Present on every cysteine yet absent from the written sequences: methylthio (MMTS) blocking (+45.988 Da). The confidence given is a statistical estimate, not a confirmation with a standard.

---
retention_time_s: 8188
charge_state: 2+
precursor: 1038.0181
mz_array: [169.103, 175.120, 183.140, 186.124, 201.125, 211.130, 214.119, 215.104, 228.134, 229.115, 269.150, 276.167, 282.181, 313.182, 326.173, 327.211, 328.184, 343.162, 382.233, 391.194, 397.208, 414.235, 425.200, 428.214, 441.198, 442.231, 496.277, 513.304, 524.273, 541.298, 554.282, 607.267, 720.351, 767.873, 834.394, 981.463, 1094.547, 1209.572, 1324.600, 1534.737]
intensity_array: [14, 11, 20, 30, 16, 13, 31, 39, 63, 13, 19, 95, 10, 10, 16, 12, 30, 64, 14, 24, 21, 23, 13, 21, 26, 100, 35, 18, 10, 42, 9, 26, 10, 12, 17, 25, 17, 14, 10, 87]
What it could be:
1. VDLNVPLDDIFNITDDTR (prob. 0.99)
Precursor error: -0.1 ppm | Bonds covered: 14 of 17 | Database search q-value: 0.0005 | Precursor neutral mass: 2074.022 Da | Stretches of unproven order: V1-D2, P6-L7, T14-D15
Peak assignments:
442.231,b4+
276.167,y2+
1534.737,y13+
343.162,internal DLN
228.134,internal LN
541.298,b5+
215.104,b2+
214.119,internal NV
328.184,b3+
186.124,internal NV-CO
441.198,internal PLDD
607.267,y5+
981.463,y8+
391.194,y3+
414.235,a4+
513.304,a5+
1094.547,y9+
834.394,y7+
326.173,internal PLD
1209.572,y10+
425.200,b4-NH3+
767.873,y13++
175.120,y1+
1324.600,y11+
524.273,b5-NH3+
720.351,y6+
554.282,internal PLDDI

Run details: Sampled organism(s): Solanum tuberosum. Sample conditions: material: tuber tissue. Proteins were cut into peptides with trypsin. The instrument was Q Exactive.